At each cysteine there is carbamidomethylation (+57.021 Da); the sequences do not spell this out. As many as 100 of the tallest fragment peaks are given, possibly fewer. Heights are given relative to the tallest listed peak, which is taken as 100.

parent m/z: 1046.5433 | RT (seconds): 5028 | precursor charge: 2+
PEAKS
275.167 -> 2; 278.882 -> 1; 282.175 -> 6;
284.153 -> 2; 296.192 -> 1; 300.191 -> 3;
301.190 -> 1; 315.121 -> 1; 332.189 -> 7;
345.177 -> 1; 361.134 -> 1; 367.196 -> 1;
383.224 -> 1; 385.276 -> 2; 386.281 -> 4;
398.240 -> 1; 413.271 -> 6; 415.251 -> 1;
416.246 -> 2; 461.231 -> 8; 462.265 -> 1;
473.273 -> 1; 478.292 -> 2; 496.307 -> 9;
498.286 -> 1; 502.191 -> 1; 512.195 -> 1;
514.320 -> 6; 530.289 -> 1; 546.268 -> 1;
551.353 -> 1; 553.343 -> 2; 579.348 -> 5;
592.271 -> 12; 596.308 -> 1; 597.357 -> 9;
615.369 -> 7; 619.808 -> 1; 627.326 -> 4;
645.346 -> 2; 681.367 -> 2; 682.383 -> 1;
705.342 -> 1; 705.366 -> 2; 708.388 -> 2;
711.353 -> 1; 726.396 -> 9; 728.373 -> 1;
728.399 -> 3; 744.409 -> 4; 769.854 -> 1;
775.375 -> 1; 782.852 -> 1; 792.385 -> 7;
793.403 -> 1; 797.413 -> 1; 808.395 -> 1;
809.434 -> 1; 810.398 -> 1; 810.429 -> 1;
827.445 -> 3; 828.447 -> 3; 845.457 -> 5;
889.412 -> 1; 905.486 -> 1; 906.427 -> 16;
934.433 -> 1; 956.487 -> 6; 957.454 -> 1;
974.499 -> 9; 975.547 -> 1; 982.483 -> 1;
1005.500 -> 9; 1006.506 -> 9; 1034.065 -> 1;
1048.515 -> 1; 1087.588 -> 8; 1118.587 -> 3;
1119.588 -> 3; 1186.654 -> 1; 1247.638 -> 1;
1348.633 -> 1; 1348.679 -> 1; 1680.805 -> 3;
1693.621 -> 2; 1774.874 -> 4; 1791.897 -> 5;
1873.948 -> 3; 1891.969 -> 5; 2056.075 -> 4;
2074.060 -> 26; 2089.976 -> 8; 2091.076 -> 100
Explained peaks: 275.167 -> y2 +QK | 332.189 -> y3 +G | 461.231 -> y4 +E | 592.271 -> y5 +M | 705.366 -> y6 +L | 792.385 -> y7 +S | 906.427 -> y8 +N | 1005.500 -> y9 +V | 1118.587 -> y10 +I | 1247.638 -> y11 +E | 1348.679 -> y12 +T | 1891.969 -> y17 | 300.191 -> b3 +VTV | 413.271 -> b4 +L | 514.320 -> b5 +T | 615.369 -> b6 +T | 744.409 -> b7 +E | 845.457 -> b8 +T | 974.499 -> b9 +E | 1087.588 -> b10 +I | 1186.654 -> b11 +V | 775.375 -> y7-NH3 | 889.412 -> y8-NH3 | 1774.874 -> y16-H2O | 1873.948 -> y17-H2O | 496.307 -> b5-H2O | 597.357 -> b6-H2O | 726.396 -> b7-H2O | 827.445 -> b8-H2O | 956.487 -> b9-H2O | 385.276 -> a4 | 415.251 -> int. TVLT | 828.447 -> b8-H2O M+1 | 1006.506 -> y9 M+1 | 1119.588 -> y10 M+1
Best hit: VTVLTTETEIVNSLMEGQK, probability 0.99
Molecular formula: C89H154N22O33S; Theoretical neutral mass: 2091.0769 Da; Mass error: -2.3 ppm; Intensity explained: 45%; Neutral mass: 2091.072 Da; Residues whose order the peaks leave open: V1-T2, Q18-K19

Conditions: For digestion, trypsin was used.